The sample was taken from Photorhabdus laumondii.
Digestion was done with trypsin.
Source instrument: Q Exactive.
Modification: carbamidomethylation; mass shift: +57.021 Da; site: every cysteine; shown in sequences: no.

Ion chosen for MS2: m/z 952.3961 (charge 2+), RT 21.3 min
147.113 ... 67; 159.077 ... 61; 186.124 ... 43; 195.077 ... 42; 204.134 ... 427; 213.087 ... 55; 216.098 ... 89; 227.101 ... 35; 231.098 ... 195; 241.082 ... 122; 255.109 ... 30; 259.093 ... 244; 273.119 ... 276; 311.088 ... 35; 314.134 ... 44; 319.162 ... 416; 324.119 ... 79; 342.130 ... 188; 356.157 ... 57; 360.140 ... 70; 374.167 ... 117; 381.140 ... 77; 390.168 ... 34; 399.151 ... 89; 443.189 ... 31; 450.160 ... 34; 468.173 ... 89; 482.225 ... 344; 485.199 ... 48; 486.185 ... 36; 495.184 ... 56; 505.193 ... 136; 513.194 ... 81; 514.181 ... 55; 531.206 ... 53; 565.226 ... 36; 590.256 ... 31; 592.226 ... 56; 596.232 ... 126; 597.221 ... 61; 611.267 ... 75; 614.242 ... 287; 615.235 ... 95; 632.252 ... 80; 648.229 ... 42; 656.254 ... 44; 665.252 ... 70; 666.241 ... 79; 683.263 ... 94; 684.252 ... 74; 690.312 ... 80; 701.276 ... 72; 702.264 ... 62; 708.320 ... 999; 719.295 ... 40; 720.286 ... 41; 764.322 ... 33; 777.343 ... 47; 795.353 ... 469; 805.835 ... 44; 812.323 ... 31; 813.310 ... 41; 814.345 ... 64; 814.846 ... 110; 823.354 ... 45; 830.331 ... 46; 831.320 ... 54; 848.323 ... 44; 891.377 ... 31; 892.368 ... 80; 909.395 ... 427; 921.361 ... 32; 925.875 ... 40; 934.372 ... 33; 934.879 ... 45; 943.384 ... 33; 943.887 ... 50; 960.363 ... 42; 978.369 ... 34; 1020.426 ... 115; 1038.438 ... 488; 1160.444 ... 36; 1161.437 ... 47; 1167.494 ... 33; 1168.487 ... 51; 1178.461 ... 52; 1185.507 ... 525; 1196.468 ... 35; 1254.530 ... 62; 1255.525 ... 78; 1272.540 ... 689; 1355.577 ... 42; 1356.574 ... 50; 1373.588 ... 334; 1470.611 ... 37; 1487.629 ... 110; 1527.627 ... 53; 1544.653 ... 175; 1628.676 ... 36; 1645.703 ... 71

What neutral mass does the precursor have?
1902.778 Da, which is the difference m/z − 1.00728 multiplied by 2.

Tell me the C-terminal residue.
Lysine, i.e. K.

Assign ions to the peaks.
y1 +K at 147.113 | y2 +G at 204.134 | y3 +D at 319.162 | y4 +Y at 482.225 | y5 +E at 611.267 | y6 +P at 708.320 | y7 +S at 795.353 | y8 +N at 909.395 | y9 +E at 1038.438 | y10 +F at 1185.507 | y11 +S at 1272.540 | y12 +T at 1373.588 | y13 +N at 1487.629 | y14 +G at 1544.653 | y15 +T at 1645.703 | y15++ at 823.354 | b2 +EE at 259.093 | b3 +T at 360.140 | b5 +GN at 531.206 | b6 +T at 632.252 | b11 at 1196.468 | y2-H2O at 186.124 | y6-H2O at 690.312 | y7-H2O at 777.343 | y8-NH3 at 892.368 | y9-H2O at 1020.426 | y10-H2O at 1167.494 | y10-NH3 at 1168.487 | y11-H2O at 1254.530 | y12-H2O at 1355.577 | y13-NH3 at 1470.611 | y14-NH3 at 1527.627 | y14-NH3++ at 764.322 | y15-NH3 at 1628.676 | y15-H2O++ at 814.345 | y15-NH3++ at 814.846 | b2-H2O at 241.082 | b3-H2O at 342.130 | b4-H2O at 399.151 | b5-H2O at 513.194 | b5-NH3 at 514.181 | b6-H2O at 614.242 | b7-H2O at 701.276 | b7-NH3 at 702.264 | b9-NH3 at 978.369 | b11-H2O at 1178.461 | a2 at 231.098 | precursor-H2O++ at 943.384 | precursor-NH3++ at 943.887 | internal TG at 159.077 | internal NT at 216.098 | internal PE at 227.101 | internal TGN-H2O at 255.109 | internal TGN at 273.119 | internal SPE at 314.134 | internal TGNT at 374.167 | internal PEY at 390.168 | internal PEYD at 505.193 | b6-H2O isotope at 615.235 | y11-H2O isotope at 1255.525 | y12-H2O isotope at 1356.574

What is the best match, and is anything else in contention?
EETGNTSFENSPEYDGK
How sure: 99%
Alternatives: nothing close